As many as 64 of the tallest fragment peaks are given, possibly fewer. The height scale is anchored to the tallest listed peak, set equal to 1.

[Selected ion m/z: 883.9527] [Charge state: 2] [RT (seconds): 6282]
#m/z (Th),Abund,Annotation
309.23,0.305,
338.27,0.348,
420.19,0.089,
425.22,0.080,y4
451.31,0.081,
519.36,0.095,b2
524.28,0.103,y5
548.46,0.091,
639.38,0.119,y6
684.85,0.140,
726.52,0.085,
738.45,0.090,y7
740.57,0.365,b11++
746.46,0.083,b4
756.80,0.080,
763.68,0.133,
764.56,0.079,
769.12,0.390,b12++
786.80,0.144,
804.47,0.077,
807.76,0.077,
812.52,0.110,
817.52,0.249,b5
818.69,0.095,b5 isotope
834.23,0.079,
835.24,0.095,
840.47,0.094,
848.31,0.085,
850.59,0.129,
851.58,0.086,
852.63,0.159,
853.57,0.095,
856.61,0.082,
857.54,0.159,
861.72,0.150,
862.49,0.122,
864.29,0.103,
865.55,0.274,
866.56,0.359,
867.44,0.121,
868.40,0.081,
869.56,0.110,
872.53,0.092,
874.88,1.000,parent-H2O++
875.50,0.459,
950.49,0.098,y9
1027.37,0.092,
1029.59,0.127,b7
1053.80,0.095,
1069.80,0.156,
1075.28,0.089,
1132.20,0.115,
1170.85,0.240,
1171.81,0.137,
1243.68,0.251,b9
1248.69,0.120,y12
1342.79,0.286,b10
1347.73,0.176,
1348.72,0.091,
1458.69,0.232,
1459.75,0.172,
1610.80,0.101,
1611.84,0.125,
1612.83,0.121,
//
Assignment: (tmtpro)-VDINAPDVDVHGPD
Posterior probability: 98%
Modified residues: a TMTpro tag on the N-terminus
Formula: C70[13C]7H120N18[15N]2O27
Monoisotopic mass: 1765.8807 Da
From protein: Neuroblast differentiation-associated protein AHNAK (AHNAK, Q09666)
Position in protein: 3584-3597
Protein's organism: Homo sapiens
Measured neutral mass: 1765.891 Da

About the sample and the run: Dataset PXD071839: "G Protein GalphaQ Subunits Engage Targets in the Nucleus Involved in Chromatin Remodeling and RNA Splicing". This sample is of Homo sapiens origin. Conditions of this sample: strain: HEK293A; material: cells; extract: streptavidin pulldown of biotinylated proteins; multiplexed conditions: Galphaq(Q209L)-TurboID, Galphaq(wild type)-TurboID, TurboID-CaaX control. Protease for the digest: trypsin. Mass spectrometer Orbitrap Fusion, fragmentation CID. Fragment tolerance: 0.5 m/z.